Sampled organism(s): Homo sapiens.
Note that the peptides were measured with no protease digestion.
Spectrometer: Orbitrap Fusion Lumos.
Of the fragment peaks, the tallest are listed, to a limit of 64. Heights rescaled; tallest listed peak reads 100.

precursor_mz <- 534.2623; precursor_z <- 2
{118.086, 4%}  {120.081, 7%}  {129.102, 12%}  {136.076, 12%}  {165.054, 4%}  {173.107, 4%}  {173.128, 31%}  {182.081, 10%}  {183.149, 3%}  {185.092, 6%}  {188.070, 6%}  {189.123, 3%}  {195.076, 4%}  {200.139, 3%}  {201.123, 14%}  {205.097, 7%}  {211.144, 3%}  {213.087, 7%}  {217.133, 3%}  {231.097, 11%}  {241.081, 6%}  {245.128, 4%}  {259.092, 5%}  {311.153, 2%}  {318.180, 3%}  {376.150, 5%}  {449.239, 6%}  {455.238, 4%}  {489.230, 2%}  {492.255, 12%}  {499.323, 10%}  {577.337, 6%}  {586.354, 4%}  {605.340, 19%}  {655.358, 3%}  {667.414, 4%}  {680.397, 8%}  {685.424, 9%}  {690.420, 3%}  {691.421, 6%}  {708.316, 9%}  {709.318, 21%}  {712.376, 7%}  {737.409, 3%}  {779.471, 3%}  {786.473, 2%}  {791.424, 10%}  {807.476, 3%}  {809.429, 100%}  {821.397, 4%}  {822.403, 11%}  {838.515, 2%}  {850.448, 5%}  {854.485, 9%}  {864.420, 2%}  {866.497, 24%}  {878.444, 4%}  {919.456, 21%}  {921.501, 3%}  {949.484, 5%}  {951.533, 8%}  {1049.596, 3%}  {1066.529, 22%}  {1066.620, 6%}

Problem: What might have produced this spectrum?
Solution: EEPGTVHIW
How sure: firm
Competing matches: none

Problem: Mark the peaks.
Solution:
205.097  y1 +W
318.180  y2 +I
455.238  y3 +H
655.358  y5 +TV
712.376  y6 +G
809.429  y7 +P
259.092  b2 +EE
791.424  y7-H2O
241.081  b2-H2O
231.097  a2
492.255  int(PGTVH)
605.340  int(PGTVHI)
Probably co-isolated: DPYLKPYAV (2+, m/z 533.29): y1 118.086, y2 189.123, b2 213.087, b3 376.150, y4 449.239, b4 489.230, y5 577.337, y6 690.420